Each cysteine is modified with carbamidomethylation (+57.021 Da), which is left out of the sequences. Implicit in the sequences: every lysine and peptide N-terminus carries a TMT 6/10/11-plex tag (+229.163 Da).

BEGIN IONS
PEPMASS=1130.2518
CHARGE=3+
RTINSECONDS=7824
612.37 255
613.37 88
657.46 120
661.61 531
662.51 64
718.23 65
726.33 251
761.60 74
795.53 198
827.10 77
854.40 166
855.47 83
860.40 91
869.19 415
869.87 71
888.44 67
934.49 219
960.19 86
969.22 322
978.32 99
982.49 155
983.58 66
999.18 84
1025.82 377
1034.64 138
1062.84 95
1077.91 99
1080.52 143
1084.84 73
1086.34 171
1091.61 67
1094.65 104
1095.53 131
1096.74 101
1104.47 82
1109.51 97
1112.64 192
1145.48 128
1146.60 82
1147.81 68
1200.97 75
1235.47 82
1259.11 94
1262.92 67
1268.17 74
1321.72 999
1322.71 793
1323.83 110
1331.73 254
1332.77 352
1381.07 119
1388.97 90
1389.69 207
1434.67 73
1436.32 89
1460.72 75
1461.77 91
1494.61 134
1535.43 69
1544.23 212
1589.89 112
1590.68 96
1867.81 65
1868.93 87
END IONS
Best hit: LDLDN[Deamidated]SGSLSVEEFMSLPELQQNPLVQR (probable, 90%)
Modified residues: deamidation on N5
Explained intensity: 67%
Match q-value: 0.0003
Measured neutral mass: 3387.734 Da
Assigned peaks:
612.37  y5
726.33  y6
854.40  y7
982.49  y8
1095.53  y9
1321.72  y11
661.61  y11 2+
1434.67  y12
761.60  y13 2+
827.10  y14 2+
888.44  b6
1145.48  b9
1331.73  b11
1460.72  b12
795.53  b13 2+
869.19  b14 2+
1867.81  b15
934.49  b15 2+
978.32  b16 2+
1034.64  b17 2+
1268.17  b21 2+
1388.97  b23 2+
1494.61  b25 2+
1544.23  b26 2+
969.22  b16-H2O 2+
1025.82  b17-H2O 2+
1259.11  b21-H2O 2+
613.37  y5 13C
855.47  y7 13C
983.58  y8 13C
1146.60  b9 13C
1322.71  y11 13C
1868.93  b15 13C

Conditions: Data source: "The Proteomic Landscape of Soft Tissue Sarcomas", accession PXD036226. Sample species: Homo sapiens. FFPE deparaffinisation, heat lysis, FASP trypsin digestion, TMT 11-plex labelling with pooled reference (131C), high-pH reversed-phase fractionation into 10 fractions, nanoLC on C18 50 cm, Orbitrap Fusion Lumos SPS-MS3. Experimental condition: material: formalin-fixed paraffin-embedded tumour tissue; clinical group: soft tissue sarcoma; mixed: 10 sarcoma patient samples plus pooled reference; fraction: high-pH fraction 04. Proteins were digested with trypsin. The spectra come from Orbitrap Fusion Lumos, and fragmentation was by CID. MS2 resolution: low (0.5 m/z tolerance).